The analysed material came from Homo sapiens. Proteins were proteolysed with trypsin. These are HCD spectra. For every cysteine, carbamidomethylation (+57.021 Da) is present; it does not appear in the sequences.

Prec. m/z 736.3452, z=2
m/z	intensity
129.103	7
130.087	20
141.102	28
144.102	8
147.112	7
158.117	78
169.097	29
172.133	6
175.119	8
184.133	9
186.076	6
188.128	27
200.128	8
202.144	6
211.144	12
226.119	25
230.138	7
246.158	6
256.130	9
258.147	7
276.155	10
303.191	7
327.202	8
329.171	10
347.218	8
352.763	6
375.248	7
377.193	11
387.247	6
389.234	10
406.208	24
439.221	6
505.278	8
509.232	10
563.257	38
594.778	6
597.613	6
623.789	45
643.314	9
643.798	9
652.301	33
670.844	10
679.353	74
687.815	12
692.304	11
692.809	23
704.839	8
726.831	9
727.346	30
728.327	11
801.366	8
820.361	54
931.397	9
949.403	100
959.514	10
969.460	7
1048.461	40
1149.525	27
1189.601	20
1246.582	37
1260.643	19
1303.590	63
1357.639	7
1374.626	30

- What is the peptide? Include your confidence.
  PAGPTVEQQ[Deamidated]GEMAR
How sure: 95%

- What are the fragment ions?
  a2 = 141.102 | b2 = 169.097 | y1 = 175.119 | b3 = 226.119 | y2 = 246.158 | int. GPT = 256.130 | y3 = 377.193 | b5-H2O = 406.208 | b6-H2O = 505.278 | y5 = 563.257 | y11++ = 623.789 | y12-NH3++ = 643.798 | y12++ = 652.301 | y13++ = 687.815 | y6 = 692.304 | precursor-H2O++ = 727.346 | y7 = 820.361 | y8-H2O = 931.397 | y8 = 949.403 | y9 = 1048.461 | y10 = 1149.525 | y11 = 1246.582 | y12 = 1303.590 | y13 = 1374.626

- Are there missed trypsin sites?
  The peptide contains none.

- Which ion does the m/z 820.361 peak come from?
  Identity of m/z 820.361: y7 - the last 7 residues (QQGEMAR), charge 1+.

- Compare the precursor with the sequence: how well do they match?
  m/z (calc) = 736.3459; error = -1.0 ppm.

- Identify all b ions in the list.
  b2 and b3.